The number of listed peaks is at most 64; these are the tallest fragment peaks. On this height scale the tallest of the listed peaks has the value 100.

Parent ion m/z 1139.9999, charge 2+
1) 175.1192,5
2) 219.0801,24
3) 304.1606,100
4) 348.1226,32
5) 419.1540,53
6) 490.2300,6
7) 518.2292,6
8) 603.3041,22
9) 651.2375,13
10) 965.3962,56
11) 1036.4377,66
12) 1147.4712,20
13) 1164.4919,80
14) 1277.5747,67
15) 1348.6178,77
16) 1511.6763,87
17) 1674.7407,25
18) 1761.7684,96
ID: SMEAVSYYAIQASC[+57.0215]DLADER
Match confidence: confident, 99%
Close rivals: -
PTMs: carbamidomethylation on C14
Monoisotopic mass: 2277.9882 Da
Mass error: -1.3 ppm
Matched intensity: 98%
Cleavages seen: 15 of 19
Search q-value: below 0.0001
Source protein: Ribonucleoside-diphosphate reductase (nrdA, Q88NM8)
Location: 688-707
Protein's organism: Pseudomonas putida
Residues whose order the peaks leave open: S1-M2, S13-D15, A17-D18
Fragment assignments: 175.1192 is y1+, 304.1606 is y2+, 490.2300 is y4+, 603.3041 is y5+, 965.3962 is y8+, 1036.4377 is y9+, 1164.4919 is y10+, 1277.5747 is y11+, 1348.6178 is y12+, 1511.6763 is y13+, 1674.7407 is y14+, 1761.7684 is y15+, 219.0801 is b2+, 348.1226 is b3+, 419.1540 is b4+, 518.2292 is b5+, 1147.4712 is y10-NH3+

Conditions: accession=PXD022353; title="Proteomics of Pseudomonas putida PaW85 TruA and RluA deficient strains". The sample originates from Pseudomonas putida KT2440. The sample: strain: PaW85 (KT2440 isogenic); material: whole cells; genotype: rluA deletion; medium: M9 glucose + casamino acids; time: mid-log phase. The digest was prepared with trypsin. The instrument used was LTQ Orbitrap XL.